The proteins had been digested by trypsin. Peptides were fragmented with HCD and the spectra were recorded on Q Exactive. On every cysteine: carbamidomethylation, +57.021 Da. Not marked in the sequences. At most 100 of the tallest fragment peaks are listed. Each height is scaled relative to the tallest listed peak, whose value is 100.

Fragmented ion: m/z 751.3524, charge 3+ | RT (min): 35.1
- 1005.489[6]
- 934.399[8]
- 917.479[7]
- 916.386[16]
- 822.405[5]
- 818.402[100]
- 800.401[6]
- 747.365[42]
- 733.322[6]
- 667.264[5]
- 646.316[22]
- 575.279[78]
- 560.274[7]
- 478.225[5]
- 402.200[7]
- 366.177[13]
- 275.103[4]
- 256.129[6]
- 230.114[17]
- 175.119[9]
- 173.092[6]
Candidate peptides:
#1 ATTQPAYNSAENSVATAPSTDR | 0.90
Modifications: none
Molecular formula: C92H146N28O38
Calculated monoisotopic mass: 2251.0353 Da
Mass error: +0.0 ppm
Backbone bonds with an ion: 9 of 21
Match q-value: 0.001
Neutral mass: 2251.035 Da
Peaks accounted for: y1 (175.119) | y4 (478.225) | y5 (575.279) | y6 (646.316) | y7 (747.365) | y8 (818.402) | y9 (917.479) | b2 (173.092) | b4 (402.200) | b3-H2O (256.129) | int(TQ) (230.114)